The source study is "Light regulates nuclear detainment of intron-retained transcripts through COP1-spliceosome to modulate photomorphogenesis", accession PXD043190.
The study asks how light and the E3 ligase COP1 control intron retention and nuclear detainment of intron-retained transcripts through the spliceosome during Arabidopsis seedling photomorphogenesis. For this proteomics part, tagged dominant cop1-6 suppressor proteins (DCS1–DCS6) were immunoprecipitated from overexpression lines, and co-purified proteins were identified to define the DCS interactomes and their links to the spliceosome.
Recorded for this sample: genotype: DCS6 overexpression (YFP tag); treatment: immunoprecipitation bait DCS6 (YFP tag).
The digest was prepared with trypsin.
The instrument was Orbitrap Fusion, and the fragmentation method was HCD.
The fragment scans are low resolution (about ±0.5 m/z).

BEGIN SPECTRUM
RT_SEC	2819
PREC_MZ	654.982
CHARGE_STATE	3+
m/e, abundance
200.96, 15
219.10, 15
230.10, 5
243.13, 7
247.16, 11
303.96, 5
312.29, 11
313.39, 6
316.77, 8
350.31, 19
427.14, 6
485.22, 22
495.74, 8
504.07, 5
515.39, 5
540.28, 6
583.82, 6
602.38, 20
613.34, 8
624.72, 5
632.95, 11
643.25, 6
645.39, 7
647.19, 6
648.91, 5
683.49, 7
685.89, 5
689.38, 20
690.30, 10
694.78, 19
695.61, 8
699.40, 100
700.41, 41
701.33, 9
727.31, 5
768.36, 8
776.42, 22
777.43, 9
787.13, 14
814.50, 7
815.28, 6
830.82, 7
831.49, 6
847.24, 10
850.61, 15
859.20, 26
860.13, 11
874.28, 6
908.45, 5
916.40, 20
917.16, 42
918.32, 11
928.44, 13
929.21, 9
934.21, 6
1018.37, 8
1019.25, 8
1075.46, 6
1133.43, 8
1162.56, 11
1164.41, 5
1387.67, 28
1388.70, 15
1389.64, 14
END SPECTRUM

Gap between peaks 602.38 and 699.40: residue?
The residue matching the gap of 97.02 is proline (P), residue mass 97.05.

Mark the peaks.
219.10 = a2 | 247.16 = b2 | 303.96 = b3 | 350.31 = y6²⁺ | 515.39 = y4 | 602.38 = y5 | 632.95 = b12²⁺ | 694.78 = y12²⁺ | 699.40 = y6 | 700.41 = y6 13C | 787.13 = y14²⁺ | 814.50 = y7 | 859.20 = y16²⁺ | 916.40 = y17²⁺ | 928.44 = y8 | 1075.46 = y9 | 1162.56 = y10 | 1387.67 = y12 | 1388.70 = y12 13C

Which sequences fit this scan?
MDGSGKPQSFNDPSNILR
Confidence: 0.99
Also possible: none in contention

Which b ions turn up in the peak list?
b2, b3 and b12.

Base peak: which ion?
mz=699.40; ion=y6; description=the last 6 residues (PSNILR), charge 1+

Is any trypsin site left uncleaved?
Missed sites: 0.